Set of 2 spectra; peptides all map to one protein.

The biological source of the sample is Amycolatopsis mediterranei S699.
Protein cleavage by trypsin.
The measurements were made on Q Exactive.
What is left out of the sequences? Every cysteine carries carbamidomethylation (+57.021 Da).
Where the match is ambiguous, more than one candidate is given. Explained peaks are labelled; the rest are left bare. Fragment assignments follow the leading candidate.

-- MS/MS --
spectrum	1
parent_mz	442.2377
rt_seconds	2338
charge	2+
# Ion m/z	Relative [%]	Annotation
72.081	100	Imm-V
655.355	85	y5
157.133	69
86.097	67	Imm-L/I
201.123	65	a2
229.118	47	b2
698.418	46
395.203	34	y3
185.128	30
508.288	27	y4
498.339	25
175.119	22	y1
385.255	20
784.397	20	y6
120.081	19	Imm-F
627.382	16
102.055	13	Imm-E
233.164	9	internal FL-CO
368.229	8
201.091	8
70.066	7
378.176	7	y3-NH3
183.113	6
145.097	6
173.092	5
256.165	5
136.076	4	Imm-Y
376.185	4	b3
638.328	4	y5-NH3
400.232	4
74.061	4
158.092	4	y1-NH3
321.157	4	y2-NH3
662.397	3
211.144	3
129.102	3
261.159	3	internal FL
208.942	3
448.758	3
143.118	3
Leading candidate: VEFLGYR 99%
Likely co-fragmented peptide: ALAELPIR, 2+, precursor 441.77. Ions: b2 at 185.128 | b3 at 256.165 | y3 at 385.255 | y4 at 498.339 | y5 at 627.382 | y6 at 698.418

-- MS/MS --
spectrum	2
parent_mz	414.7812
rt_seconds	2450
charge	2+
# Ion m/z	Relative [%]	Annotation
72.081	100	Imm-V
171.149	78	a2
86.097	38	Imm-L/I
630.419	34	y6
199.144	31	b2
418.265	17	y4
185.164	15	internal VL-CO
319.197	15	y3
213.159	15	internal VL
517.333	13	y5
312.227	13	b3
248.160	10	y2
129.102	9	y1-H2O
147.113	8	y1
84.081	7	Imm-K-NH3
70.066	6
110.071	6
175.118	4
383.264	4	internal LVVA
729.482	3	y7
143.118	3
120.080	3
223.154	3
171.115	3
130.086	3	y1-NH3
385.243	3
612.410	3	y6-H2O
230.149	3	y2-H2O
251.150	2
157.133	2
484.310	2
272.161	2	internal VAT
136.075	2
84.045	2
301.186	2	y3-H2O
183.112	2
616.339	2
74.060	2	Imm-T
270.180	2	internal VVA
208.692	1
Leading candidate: VVLVVATK 99%

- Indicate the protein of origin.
  LmbE family protein (RAM_35985, A0A9R0P3Q7).

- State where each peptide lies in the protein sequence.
  VVLVVATK (32-39), VEFLGYR (76-82).

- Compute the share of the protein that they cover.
  6% coverage, from 15 of 264 residues.